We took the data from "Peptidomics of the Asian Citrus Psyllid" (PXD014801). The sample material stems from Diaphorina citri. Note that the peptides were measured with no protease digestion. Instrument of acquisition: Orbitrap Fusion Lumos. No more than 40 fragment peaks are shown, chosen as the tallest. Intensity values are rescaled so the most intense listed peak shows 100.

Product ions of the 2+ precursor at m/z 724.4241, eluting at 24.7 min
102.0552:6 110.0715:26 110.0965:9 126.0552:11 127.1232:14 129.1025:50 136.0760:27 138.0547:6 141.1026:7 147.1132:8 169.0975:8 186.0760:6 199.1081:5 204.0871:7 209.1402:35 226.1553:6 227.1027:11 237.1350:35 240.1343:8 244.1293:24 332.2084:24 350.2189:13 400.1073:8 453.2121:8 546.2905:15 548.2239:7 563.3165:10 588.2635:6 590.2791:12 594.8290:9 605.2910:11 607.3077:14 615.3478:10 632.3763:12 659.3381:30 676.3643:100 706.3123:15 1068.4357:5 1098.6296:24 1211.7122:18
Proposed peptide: HVIPERSQGLALK, probable, 90%
PTMs: none | Mass error: +2.0 ppm | Matched intensity: 38% | Bond coverage: 4 of 12 | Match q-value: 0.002 | Species: Diaphorina citri | Neutral mass: 1446.834 Da | Order not shown by the fragments: H1-V2, P4-A11
Fragment matches:
- E immonium, 102.0552
- H immonium, 110.0715
- y1-H2O, 129.1025
- y1, 147.1132
- a2, 209.1402
- b2, 237.1350
- b3-H2O, 332.2084
- b3, 350.2189
- b11^2+, 594.8290
- y10, 1098.6296
- y11, 1211.7122